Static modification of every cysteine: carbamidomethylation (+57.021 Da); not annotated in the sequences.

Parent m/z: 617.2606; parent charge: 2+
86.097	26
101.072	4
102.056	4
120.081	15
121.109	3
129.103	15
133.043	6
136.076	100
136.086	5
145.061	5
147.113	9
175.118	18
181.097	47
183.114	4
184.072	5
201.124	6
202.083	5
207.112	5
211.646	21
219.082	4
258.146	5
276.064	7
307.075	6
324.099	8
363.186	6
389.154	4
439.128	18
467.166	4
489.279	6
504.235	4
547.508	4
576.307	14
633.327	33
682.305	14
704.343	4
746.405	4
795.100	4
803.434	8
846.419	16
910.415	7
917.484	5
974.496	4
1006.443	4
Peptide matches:
1. YCDIAM(ox)TSEK (99%)
Modified residues: oxidation on M6
Molecular formula: C50H80N12O20S2
Calculated mass: 1232.5053 Da
Precursor error: +1.1 ppm
Share of listed intensity explained: 49%
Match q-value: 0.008
Interpreted peaks:
L/I immonium	86.097
E immonium	102.056
y1-18	129.103
C(cam) immonium	133.043
Y immonium	136.076
y1	147.113
y2-18	258.146
b2	324.099
y3	363.186
internal-CDI	389.154
b3	439.128
y6	682.305
y8-64	846.419
y8	910.415
y9-64	1006.443

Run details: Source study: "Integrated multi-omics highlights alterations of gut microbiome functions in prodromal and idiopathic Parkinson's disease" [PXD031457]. Sample conditions: organism: human gut metagenome; material: feces. Peptides were produced with trypsin as the protease. Note that the instrument was Q Exactive HF.